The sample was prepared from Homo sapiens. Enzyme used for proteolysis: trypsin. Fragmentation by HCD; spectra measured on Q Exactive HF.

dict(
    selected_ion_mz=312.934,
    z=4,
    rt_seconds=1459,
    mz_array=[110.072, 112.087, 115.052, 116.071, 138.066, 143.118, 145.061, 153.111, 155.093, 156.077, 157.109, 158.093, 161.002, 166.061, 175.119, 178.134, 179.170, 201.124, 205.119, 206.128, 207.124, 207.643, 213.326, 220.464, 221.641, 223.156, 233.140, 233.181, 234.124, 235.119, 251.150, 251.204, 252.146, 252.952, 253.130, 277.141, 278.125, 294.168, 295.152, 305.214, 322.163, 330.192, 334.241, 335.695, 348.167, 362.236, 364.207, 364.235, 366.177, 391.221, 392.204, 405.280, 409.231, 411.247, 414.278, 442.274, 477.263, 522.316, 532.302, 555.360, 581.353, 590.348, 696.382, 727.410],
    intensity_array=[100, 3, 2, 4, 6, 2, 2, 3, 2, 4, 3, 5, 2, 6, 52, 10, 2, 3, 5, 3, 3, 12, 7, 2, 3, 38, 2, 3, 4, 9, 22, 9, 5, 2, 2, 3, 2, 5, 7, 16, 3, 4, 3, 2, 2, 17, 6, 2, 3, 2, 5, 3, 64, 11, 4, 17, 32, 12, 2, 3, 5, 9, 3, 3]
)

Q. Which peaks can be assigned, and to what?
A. {"y1": 175.119, "y3": 409.231, "y3²⁺": 205.119, "y4": 522.316, "y5²⁺": 330.192, "y5³⁺": 220.464, "b1": 362.236, "b2": 477.263, "b3": 590.348, "b4": 727.410, "b4²⁺": 364.207, "y1-H2O": 157.109, "y1-NH3": 158.093, "y2-H2O": 294.168, "y2-NH3": 295.152, "y3-H2O": 391.221, "y3-NH3": 392.204, "a1": 334.241, "PH-CO internal": 207.124, "LH-CO internal": 223.156, "PH internal": 235.119, "LH internal": 251.150, "LHI internal": 364.235, "DLH internal": 366.177, "H immonium": 110.072, "R-NH3 immonium": 112.087, "cleaved tag": 305.214}

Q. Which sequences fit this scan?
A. (tmtpro)-GDLHIPHR, probability 99%

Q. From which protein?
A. Vacuolar protein sorting-associated protein 29 (VPS29, Q9UBQ0), residues 7 to 14.

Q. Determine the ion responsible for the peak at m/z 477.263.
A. m/z 477.263 is due to b2, that is, the first 2 residues (GD), charge 1+.

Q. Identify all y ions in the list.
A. y1, y3, y4 and y5.

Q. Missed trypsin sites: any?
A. None were missed.